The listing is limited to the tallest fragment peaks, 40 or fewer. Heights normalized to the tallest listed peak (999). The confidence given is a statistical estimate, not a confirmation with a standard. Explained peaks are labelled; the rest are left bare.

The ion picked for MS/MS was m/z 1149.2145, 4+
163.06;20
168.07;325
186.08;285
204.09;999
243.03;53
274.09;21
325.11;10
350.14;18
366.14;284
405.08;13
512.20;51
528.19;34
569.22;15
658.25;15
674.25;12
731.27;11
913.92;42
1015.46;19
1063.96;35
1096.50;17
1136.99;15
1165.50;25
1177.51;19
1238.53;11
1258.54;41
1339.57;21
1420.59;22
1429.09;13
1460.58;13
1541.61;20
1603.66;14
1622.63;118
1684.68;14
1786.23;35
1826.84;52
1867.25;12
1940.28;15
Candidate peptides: no peptide assigned
Observed mass: 4592.829 Da

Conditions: Digestion protease: trypsin. These are HCD spectra.